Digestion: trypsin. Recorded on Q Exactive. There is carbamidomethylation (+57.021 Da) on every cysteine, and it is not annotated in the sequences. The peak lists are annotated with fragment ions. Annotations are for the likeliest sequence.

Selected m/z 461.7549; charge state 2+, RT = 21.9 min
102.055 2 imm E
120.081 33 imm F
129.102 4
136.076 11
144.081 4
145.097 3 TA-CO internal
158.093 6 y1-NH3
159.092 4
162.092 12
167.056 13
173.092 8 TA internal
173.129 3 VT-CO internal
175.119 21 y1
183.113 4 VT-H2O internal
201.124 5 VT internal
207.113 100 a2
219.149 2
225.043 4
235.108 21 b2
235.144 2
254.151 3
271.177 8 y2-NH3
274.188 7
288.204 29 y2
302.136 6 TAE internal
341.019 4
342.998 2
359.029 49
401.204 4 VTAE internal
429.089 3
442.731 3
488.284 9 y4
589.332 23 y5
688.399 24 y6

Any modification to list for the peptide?
No.

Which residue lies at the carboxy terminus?
R = arginine.

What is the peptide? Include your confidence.
1) SFVTAEIR, 99%

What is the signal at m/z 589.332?
Peak m/z 589.332 -> y5: the last 5 residues (TAEIR), charge 1+.

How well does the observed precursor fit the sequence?
The m/z should be 461.7533 in theory, so the error is +3.5 ppm.

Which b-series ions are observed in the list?
b2.

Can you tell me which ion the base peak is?
That's a2 at m/z 207.113, in other words the first 2 residues (SF), charge 1+, minus CO.